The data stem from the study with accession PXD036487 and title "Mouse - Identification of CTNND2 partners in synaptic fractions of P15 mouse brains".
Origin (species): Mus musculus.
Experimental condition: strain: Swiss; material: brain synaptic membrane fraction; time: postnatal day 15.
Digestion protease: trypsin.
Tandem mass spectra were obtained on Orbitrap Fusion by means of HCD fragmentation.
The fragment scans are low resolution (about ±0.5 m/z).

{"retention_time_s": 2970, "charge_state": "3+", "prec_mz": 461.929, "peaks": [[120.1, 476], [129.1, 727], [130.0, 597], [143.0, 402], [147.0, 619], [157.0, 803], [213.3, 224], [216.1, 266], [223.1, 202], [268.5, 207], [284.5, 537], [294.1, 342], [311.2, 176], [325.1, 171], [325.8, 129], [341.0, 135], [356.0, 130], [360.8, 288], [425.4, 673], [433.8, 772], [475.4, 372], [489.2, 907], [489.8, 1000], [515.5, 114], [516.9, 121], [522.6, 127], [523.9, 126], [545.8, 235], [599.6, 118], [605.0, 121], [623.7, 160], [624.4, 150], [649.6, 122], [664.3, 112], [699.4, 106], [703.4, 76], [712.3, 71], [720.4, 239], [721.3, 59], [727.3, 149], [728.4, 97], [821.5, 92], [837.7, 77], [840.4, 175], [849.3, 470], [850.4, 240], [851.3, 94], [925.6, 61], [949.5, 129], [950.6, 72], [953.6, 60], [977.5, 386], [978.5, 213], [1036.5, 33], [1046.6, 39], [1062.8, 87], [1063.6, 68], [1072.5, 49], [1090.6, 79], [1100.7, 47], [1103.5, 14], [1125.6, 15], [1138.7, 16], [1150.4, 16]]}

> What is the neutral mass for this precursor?
1382.765 Da, where the mass equals 3 times (m/z − 1.00728).

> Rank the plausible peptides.
HIRELAEQLFK
Estimated probability: 0.95

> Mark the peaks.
{"120.1": "F immonium", "129.1": "y_1-H2O", "147.0": "y_1", "223.1": "a_2", "268.5": "b_4++ or y_4++", "294.1": "y_2", "325.1": "b_5++", "360.8": "b_6++", "425.4": "b_7++", "489.2": "y_8++ or b_8++", "545.8": "b_9++", "623.7": "y_10++", "664.3": "y_5", "703.4": "b_6-NH3", "720.4": "b_6", "721.3": "b_6 isotope", "849.3": "b_7", "850.4": "b_7 isotope", "977.5": "y_8 or b_8", "1072.5": "b_9-H2O", "1090.6": "b_9"}

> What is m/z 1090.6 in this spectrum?
Identity of m/z 1090.6: b_9 - the first 9 residues (HIRELAEQL), charge 1+.

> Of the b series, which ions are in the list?
b5, b6, b7 and b9.

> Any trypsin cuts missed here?
The chain stayed uncut after R3, which makes 1.

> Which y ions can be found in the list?
y1, y2, y5 and y10.